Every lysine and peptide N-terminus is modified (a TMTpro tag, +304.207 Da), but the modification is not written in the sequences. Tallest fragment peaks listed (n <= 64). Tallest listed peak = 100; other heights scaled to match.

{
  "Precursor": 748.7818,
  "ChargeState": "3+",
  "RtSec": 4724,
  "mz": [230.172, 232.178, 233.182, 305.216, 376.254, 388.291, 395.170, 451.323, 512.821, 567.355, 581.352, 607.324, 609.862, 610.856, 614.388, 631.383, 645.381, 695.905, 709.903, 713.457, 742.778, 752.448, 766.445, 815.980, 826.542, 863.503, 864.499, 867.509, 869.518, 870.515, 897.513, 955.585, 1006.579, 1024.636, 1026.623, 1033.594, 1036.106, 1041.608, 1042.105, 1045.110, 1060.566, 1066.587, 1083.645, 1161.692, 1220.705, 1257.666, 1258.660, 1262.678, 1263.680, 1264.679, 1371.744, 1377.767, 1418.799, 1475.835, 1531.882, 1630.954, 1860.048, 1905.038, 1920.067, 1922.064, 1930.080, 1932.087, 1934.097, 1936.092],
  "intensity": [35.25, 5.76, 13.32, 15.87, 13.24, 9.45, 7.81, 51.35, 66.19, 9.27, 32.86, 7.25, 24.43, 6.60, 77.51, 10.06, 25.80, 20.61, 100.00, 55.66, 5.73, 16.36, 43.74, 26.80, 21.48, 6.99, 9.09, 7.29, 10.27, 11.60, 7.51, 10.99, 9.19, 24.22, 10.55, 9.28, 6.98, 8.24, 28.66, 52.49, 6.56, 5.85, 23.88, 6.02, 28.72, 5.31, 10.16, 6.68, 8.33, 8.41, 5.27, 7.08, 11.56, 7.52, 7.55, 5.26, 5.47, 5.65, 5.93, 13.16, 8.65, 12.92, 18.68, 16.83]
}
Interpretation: AKTDHGAEIVYK (prob. 99%)
Elemental formula: C83[13C]21H169N19[15N]6O28
Calculated monoisotopic mass: 2243.3096 Da
Explained intensity: 61%
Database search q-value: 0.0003
From protein: Microtubule-associated protein tau (Mapt, P10637)
Residues: 676-687
Organism: Mus musculus
Observed mass: 2243.324 Da
Order not fixed by the main ion series: K2-D4
Peak assignments: cleaved tag at 305.216 | b1 at 376.254 | HGAE internal at 395.170 | y1 at 451.323 | b4^2+ at 512.821 | b5^2+ at 581.352 | b6^2+ at 609.862 | y8^2+ at 610.856 | y2 at 614.388 | b7^2+ at 645.381 | b8^2+ at 709.903 | y3 at 713.457 | prec-H2O^3+ at 742.778 | b9^2+ at 766.445 | b10^2+ at 815.980 | y4 at 826.542 | b11^2+ at 897.513 | y5 at 955.585 | b4 at 1024.636 | y6 at 1026.623 | y7 at 1083.645 | b5 at 1161.692 | y8 at 1220.705 | b8 at 1418.799 | b9 at 1531.882 | b10 at 1630.954

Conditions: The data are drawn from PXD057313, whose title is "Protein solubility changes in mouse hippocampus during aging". Derived from Mus musculus. Hippocampal tissue fractions run on short gels, in-gel trypsin digestion, TMT18-plex labelling, pooled, basic pH RP fractionation, nano C18 90 min gradient LC-MS/MS on Orbitrap Exploris 480, data-dependent HCD. Experimental condition: run type: fraction series; material: hippocampus; fraction: 1. The digestion used trypsin. How were the spectra acquired? On Orbitrap Exploris 480, using HCD.